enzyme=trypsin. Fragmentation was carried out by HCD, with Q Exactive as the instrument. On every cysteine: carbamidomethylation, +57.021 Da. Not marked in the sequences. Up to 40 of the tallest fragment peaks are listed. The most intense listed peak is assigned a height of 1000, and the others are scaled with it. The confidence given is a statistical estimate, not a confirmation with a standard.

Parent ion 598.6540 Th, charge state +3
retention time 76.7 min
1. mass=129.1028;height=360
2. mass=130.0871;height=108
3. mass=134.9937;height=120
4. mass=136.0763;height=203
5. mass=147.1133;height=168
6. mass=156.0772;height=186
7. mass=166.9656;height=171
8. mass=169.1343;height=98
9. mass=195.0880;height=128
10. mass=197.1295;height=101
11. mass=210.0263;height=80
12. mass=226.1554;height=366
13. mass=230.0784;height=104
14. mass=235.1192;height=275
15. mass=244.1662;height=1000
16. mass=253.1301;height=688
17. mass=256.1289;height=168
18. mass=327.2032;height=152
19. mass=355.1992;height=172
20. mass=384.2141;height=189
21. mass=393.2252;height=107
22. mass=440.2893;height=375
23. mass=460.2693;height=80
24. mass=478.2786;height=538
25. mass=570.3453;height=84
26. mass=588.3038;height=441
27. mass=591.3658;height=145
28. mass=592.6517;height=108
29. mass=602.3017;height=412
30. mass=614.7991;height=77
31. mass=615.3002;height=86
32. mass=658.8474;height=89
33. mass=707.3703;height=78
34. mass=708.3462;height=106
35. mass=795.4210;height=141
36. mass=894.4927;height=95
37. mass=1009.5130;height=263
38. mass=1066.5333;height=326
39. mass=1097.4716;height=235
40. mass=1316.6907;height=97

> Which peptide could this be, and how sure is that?
ITRNFYVDGHIPKPH (secure, 99%)

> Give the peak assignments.
156.0772: y1, 253.1301: y2, 478.2786: y4, 591.3658: y5, 393.2252: y7^2+, 795.4210: b6, 894.4927: b7, 1009.5130: b8, 1066.5333: b9, 602.3017: b10^2+, 1316.6907: b11, 658.8474: b11^2+, 707.3703: b12^2+, 235.1192: y2-H2O, 460.2693: y4-H2O, 197.1295: b2-H2O, 592.6517: precursor-H2O^3+, 195.0880: int. GH, 226.1554: int. PK, 136.0763: immonium Y

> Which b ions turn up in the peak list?
b6, b7, b8, b9, b10, b11 and b12.

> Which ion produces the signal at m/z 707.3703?
The identity of the m/z 707.3703 peak is b12^2+: the first 12 residues (ITRNFYVDGHIP), charge 2+.

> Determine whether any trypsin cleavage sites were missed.
1 altogether: after R3.